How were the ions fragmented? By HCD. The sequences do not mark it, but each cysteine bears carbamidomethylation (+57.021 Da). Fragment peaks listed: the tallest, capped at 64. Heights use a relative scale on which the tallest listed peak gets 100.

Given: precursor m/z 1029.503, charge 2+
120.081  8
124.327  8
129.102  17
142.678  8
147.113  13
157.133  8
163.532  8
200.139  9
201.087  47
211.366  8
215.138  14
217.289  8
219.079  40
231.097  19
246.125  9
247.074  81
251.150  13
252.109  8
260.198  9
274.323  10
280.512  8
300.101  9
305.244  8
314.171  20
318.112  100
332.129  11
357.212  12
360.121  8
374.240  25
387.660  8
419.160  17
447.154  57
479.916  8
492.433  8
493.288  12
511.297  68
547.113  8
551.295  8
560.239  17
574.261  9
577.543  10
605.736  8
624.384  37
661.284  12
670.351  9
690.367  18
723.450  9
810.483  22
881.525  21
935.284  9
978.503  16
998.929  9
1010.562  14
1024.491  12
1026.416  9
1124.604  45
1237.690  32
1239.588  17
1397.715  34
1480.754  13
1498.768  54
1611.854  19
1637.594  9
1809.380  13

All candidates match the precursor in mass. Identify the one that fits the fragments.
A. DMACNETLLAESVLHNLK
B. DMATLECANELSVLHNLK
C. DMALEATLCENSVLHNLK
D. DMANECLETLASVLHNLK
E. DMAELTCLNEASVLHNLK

Answer E: DMAELTCLNEASVLHNLK.

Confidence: 99%
Assignments: 147.113 = y1 +K; 260.198 = y2 +L; 374.240 = y3 +N; 511.297 = y4 +H; 624.384 = y5 +L; 723.450 = y6 +V; 810.483 = y7 +S; 881.525 = y8 +A; 1010.562 = y9 +E; 1124.604 = y10 +N; 1237.690 = y11 +L; 1397.715 = y12 +C; 1498.768 = y13 +T; 1611.854 = y14 +L; 247.074 = b2 +DM; 318.112 = b3 +A; 447.154 = b4 +E; 560.239 = b5 +L; 661.284 = b6 +T; 129.102 = y1-H2O; 357.212 = y3-NH3; 493.288 = y4-H2O; 1480.754 = y13-H2O; 300.101 = b3-H2O; 219.079 = a2; 419.160 = a4; 201.087 = AE internal; 215.138 = LT internal; 251.150 = LH internal; 252.109 = HN internal; 314.171 = AEL internal; 332.129 = MAE internal